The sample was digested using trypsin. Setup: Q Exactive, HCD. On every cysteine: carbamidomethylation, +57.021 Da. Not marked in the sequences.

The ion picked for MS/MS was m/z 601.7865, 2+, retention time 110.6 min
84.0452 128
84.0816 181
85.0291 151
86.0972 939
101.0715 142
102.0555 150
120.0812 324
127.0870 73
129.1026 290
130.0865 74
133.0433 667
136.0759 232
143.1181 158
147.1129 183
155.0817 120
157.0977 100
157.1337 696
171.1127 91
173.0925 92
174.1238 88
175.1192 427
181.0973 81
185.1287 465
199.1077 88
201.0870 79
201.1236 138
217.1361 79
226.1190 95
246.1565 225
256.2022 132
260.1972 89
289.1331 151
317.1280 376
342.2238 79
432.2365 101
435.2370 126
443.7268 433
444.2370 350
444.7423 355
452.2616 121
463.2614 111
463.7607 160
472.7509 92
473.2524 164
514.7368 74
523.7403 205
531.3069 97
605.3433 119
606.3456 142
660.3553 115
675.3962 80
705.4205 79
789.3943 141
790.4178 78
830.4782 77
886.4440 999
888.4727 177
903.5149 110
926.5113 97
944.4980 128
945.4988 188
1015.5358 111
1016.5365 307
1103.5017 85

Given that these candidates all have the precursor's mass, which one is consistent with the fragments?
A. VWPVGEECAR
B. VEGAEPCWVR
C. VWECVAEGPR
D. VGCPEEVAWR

Candidate D, VGCPEEVAWR.

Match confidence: confident, 99%
Marked peaks: [(84.0452, "immonium E-H2O"), (102.0555, "immonium E"), (129.1026, "a2"), (133.0433, "immonium C(cam)"), (157.0977, "b2"), (175.1192, "y1"), (289.1331, "a3"), (317.1280, "b3"), (432.2365, "y3"), (443.7268, "y7^2"), (514.7368, "y8-H2O^2"), (523.7403, "y8^2"), (531.3069, "y4"), (660.3553, "y5"), (789.3943, "y6"), (886.4440, "y7"), (1103.5017, "y9")]